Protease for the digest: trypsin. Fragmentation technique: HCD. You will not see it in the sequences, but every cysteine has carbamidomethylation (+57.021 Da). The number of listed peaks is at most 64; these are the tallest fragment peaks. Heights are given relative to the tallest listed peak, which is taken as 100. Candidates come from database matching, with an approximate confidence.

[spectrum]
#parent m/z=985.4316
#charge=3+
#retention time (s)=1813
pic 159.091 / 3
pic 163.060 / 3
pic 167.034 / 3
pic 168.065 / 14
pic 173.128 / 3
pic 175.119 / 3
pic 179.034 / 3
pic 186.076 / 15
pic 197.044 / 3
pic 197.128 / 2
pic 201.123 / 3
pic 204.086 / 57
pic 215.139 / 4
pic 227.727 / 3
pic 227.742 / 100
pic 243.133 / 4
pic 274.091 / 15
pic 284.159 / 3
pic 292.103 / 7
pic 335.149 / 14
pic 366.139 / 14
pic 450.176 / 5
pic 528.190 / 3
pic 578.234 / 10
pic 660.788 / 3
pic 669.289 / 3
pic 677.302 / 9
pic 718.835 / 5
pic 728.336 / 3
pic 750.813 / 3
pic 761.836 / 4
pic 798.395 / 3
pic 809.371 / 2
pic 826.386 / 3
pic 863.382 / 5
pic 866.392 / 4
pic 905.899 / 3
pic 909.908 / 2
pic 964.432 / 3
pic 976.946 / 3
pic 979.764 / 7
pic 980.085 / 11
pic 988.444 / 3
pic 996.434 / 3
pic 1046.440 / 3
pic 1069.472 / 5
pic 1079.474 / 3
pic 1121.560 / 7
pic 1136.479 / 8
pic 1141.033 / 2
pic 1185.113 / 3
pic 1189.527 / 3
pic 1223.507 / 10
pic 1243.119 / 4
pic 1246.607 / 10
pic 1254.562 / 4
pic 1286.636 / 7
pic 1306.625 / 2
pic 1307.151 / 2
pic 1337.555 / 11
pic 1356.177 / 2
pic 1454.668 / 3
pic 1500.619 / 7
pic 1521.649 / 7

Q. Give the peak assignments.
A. y1+ +R = 175.119 | y2+ +C = 335.149 | y3+ +D = 450.176 | y4+ +Q = 578.234 | y5+ +V = 677.302 | y6+ +W = 863.382 | y7+ +T = 964.432 | y9+ +GD = 1136.479 | y10+ +S = 1223.507 | y11+ +N = 1337.555 | y12+ +Y = 1500.619 | y12++ = 750.813 | b2+ +LS = 201.123 | b7+ = 826.386 | b11+ = 1254.562 | b13+ +TV = 1454.668 | b14++ +Y = 809.371 | b15++ +N = 866.392 | b16++ +S = 909.908 | b13-H2O++ = 718.835 | a2+ = 173.128 | a7+ = 798.395 | p-NH3+++ = 979.764 | imm(W) = 159.091

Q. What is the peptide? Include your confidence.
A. LSSQCLHQNGETVYNSGDTWVQDCR, confident

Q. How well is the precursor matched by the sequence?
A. Calculation gives m/z 985.4312, hence an error of +0.4 ppm.

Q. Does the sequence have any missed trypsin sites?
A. Missed sites: 0.

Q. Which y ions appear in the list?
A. y1, y2, y3, y4, y5, y6, y7, y9, y10, y11 and y12.

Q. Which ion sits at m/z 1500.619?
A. m/z: 1500.619 | Ion: y12+ | Description: the last 12 residues (YNSGDTWVQDCR), charge 1+